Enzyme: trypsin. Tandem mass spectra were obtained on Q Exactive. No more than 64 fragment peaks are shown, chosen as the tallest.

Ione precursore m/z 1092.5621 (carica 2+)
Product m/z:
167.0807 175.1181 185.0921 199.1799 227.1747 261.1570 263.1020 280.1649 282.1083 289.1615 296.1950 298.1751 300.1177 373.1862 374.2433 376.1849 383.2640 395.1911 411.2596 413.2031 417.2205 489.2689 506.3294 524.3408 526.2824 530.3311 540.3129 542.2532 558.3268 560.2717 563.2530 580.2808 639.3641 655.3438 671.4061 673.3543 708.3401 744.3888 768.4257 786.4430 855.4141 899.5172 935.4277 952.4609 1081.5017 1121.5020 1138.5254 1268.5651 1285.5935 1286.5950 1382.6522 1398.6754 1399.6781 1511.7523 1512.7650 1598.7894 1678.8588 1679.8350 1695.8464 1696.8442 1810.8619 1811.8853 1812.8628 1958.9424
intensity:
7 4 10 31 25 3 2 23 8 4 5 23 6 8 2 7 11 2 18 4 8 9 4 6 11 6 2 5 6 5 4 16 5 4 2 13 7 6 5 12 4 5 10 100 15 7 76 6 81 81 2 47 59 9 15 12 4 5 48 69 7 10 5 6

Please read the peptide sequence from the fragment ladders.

Precursor m/z = 1092.5621, charge = 2+, neutral mass = 2183.110 Da.

Beginning at water plus a proton (19.018), read the y ions from the C-terminus:
y1 175.1181: +156.1003 = R
y2 289.1615: +114.0434 = N
y3 417.2205: +128.0590 = Q
y4 580.2808: +163.0603 = Y
y5 708.3401: +128.0593 = Q
y6 855.4141: +147.0740 = F
y7 952.4609: +97.0468 = P
y8 1081.5017: +129.0408 = E
y9 1138.5254: +57.0237 = G
y10 1285.5935: +147.0681 = F
y11 1398.6754: +113.0819 = L/I
y12 1511.7523: +113.0769 = L/I
y13 1598.7894: +87.0371 = S
y14 1695.8464: +97.0570 = P
y15 1810.8619: +115.0155 = D
From the last y ion to the intact peptide (MH+): 373.26 = residues not identified by this step

From a start of one proton (1.007), the b ions read from the N-terminal end:
b2 227.1747: +226.1674 = tentatively L/I + L/I
b3 374.2433: +147.0686 = F
b4 489.2689: +115.0256 = D
b6 673.3543: +184.0854 = a gap (could be P + S, in either order)
b7 786.4430: +113.0887 = L/I
b8 899.5172: +113.0742 = L/I

From these steps alone: <gap 226.1674>FDPSLLFGEPFQYQNR. Each L may be isoleucine.

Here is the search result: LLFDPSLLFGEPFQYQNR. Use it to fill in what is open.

226.1674: LL, 226.168 by calculation
The whole peptide comes to 2183.105 Da, against 2183.110 measured.

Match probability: 99%
Ion assignments: int. PS-H2O at 167.0807; y1 at 175.1181; int. PS at 185.0921; a2 at 199.1799; b2 at 227.1747; int. LF at 261.1570; int. FD at 263.1020; int. PSL-H2O at 280.1649; int. DPS-H2O at 282.1083; y2 at 289.1615; int. PSL at 298.1751; int. DPS at 300.1177; int. PFQ at 373.1862; b3 at 374.2433; int. LFD at 376.1849; int. PSLL at 411.2596; int. DPSL at 413.2031; y3 at 417.2205; b4 at 489.2689; int. PSLLF at 558.3268; y4-NH3 at 563.2530; y4 at 580.2808; b6-H2O at 655.3438; b6 at 673.3543; y5 at 708.3401; b7-H2O at 768.4257; b7 at 786.4430; y6 at 855.4141; b8 at 899.5172; y7-NH3 at 935.4277; y7 at 952.4609; y8 at 1081.5017; y9-NH3 at 1121.5020; y9 at 1138.5254; y10-NH3 at 1268.5651; y10 at 1285.5935; y10+i at 1286.5950; y11 at 1398.6754; y11+i at 1399.6781; y12 at 1511.7523; y12+i at 1512.7650; y13 at 1598.7894; y14 at 1695.8464; y14+i at 1696.8442; y15 at 1810.8619